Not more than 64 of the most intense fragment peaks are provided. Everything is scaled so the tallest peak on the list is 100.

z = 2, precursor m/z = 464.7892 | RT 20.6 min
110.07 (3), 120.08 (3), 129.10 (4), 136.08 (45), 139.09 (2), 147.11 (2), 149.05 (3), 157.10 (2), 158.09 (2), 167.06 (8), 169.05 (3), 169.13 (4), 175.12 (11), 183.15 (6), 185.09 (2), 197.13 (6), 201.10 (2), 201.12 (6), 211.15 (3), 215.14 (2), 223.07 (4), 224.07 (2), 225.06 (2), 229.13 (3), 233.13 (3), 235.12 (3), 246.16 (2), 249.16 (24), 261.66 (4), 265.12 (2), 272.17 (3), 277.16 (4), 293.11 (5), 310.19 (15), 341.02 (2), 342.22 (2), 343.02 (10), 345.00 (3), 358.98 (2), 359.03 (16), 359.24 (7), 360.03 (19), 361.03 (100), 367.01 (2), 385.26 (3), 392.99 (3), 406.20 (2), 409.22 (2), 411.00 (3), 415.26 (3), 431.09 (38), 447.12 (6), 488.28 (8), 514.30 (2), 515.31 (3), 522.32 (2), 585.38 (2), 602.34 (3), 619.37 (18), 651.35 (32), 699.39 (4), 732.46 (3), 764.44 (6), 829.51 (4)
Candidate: VPLPHIPR
Estimated probability: 99%
Next best: -
Mods: none
Precursor error: -1.7 ppm
Matched intensity: 17%
Bonds covered: 7 of 7
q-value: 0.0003
Source protein: Axin-1 (AXIN1, O15169)
Taxon: Homo sapiens
Measured neutral mass: 927.564 Da
Residues the ladder does not order: none
Assigned peaks: 619.37: y5; 310.19: y5++; 175.12: y1; 197.13: b2; 169.13: a2; 829.51: y7; 261.66: y4++; 272.17: y2; 732.46: y6; 385.26: y3; 415.26: y7++; 110.07: H immonium; 602.34: y5-NH3; 522.32: y4; 158.09: y1-NH3

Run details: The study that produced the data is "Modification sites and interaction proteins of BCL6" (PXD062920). The analysed material came from Homo sapiens. The study maps post-translational modification sites of the transcriptional repressor BCL6 and identifies its interacting proteins. BCL6 immunocomplexes were separated by gel, and the BCL6 band was excised and analysed by mass spectrometry. Sample details: material: BCL6 immunocomplex gel band; extract: BCL6 immunoprecipitation, in-gel trypsin digest; treatment: bait: BCL6. Proteins were digested with trypsin. Acquisition: HCD on Orbitrap Fusion Lumos.